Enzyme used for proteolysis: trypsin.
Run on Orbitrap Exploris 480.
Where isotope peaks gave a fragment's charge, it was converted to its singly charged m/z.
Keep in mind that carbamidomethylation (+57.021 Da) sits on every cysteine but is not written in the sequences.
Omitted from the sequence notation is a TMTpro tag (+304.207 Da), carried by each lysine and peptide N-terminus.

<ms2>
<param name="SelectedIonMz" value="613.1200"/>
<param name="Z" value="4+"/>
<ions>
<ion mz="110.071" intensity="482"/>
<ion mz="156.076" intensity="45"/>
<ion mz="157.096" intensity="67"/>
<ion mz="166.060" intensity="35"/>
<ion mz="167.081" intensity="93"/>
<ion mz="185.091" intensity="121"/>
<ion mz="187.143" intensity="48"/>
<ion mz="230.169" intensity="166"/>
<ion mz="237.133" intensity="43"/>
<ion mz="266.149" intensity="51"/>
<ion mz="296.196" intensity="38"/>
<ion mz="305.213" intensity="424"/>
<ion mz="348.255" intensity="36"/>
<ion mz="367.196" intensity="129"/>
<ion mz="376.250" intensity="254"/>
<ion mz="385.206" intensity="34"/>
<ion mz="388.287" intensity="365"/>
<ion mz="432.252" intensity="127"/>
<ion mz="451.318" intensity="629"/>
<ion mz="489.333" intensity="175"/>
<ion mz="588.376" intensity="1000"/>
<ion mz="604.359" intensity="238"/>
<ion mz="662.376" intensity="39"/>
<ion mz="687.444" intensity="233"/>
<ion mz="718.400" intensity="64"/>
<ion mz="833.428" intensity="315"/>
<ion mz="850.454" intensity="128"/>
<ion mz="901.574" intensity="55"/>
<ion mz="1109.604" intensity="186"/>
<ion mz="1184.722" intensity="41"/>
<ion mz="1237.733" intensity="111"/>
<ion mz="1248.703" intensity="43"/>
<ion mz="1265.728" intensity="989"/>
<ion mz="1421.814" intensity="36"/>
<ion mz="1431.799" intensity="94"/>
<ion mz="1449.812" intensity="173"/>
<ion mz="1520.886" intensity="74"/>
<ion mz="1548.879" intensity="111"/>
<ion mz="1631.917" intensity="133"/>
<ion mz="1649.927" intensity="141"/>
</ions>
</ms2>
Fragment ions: 451.32 is y1 +K | 588.38 is y2 +H | 687.44 is y3 +V | 901.57 is y5 +TI | 1184.72 is y8 +PSV | 376.25 is b1 +A | 489.33 is b2 +I | 604.36 is b3 +D | 718.40 is b4 +N | 833.43 is b5 +D | 1265.73 is b6 +K | 1449.81 is b8 +PS | 1548.88 is b9 +V | 1649.93 is b10 +T | 1248.70 is b6-NH3 | 1431.80 is b8-H2O | 1631.92 is b10-H2O | 348.26 is a1 | 1237.73 is a6 | 1421.81 is a8 | 1520.89 is a9 | 157.10 is internal PS-CO | 167.08 is internal PS-H2O | 185.09 is internal PS | 237.13 is internal VH | 385.21 is internal PSVT | 662.38 is internal NDK | 110.07 is Imm-H | 305.21 is intact tag
Best hit: AIDNDKPSVTIVHK (confidence 99%)
Formula: C91[13C]21H188N22[15N]6O31 | Calculated monoisotopic mass: 2448.4522 Da | Precursor error: -0.5 ppm | Order not fixed by the main ion series: P7-S8